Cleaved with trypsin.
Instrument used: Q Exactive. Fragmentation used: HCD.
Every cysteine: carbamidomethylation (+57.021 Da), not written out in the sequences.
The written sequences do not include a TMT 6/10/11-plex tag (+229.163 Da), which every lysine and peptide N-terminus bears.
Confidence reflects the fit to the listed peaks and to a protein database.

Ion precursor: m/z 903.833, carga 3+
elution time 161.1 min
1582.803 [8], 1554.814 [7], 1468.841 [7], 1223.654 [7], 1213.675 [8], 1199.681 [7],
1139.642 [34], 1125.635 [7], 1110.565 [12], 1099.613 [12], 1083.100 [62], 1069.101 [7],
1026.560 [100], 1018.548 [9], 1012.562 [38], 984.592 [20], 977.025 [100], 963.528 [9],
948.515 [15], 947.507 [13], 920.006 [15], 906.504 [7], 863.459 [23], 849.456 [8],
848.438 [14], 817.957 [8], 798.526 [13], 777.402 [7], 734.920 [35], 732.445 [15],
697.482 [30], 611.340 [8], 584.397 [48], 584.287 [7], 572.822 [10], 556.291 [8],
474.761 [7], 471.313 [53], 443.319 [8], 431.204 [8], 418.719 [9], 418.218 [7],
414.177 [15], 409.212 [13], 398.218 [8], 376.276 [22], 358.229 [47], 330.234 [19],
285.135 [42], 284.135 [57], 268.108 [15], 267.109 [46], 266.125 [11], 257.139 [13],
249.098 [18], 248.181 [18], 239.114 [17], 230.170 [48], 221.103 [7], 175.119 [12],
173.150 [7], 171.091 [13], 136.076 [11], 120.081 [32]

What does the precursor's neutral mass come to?
The neutral mass is 2708.477 Da, from (m/z − 1.00728) × 3.

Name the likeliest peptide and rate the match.
QLLLTADDRVNPCIGGVILFHE
Certainty: 90%

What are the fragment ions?
1026.560: b17 2+ | 977.025: b16 2+ | 1083.100: b18 2+ | 471.313: b2 | 584.397: b3 | 230.170: whole tag | 358.229: b1 | 267.109: y2-H2O | 285.135: internal FH | 734.920: b11 2+ | 1139.642: b19 2+ | 120.081: imm(F) | 697.482: b4 | 863.459: b13 2+ | 984.592: b7 | 330.234: a1 | 920.006: b14 2+ | 948.515: b15 2+ | 414.177: y3-H2O | 257.139: internal FH-CO | 798.526: b5 | 1099.613: b8 | 398.218: internal LFH | 443.319: a2 | 584.287: internal PCIGGV | 1468.841: b11

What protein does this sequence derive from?
Fructose-bisphosphate aldolase A (ALDOA, P04075), residues 61 to 82.